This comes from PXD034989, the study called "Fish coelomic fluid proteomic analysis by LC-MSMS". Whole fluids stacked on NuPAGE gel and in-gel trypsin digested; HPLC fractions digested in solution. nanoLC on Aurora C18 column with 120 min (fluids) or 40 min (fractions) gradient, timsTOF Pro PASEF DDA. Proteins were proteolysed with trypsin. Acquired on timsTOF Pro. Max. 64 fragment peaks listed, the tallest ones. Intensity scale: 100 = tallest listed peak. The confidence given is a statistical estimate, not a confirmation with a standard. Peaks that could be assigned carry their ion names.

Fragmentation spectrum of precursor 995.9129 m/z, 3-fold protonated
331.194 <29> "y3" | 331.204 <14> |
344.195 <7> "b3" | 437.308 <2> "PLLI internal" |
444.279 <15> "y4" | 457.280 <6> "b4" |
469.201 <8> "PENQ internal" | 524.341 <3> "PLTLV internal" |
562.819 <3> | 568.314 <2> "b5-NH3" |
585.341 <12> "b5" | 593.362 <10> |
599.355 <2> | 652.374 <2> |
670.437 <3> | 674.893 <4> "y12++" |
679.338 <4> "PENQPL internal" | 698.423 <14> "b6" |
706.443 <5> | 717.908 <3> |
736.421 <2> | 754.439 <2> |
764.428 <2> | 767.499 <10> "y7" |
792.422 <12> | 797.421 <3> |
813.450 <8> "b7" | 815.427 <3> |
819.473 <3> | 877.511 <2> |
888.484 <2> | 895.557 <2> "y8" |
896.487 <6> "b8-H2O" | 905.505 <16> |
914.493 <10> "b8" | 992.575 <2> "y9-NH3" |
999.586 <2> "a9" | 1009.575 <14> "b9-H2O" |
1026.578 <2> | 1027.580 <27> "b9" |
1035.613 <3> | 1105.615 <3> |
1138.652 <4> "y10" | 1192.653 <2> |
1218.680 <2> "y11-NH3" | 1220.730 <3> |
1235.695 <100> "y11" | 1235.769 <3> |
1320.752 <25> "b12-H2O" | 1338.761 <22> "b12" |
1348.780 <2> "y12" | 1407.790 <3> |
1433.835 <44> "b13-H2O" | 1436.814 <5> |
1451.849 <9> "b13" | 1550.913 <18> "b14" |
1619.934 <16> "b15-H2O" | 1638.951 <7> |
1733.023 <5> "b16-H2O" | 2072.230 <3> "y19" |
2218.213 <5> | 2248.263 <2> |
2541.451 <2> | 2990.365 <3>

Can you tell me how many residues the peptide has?
27 residues in total.

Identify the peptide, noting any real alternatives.
VIMLQLDTLPLTLVSLPENQPLLIPSK 99%

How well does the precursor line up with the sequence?
Since the calculated m/z is 995.9151, the error works out to -2.2 ppm.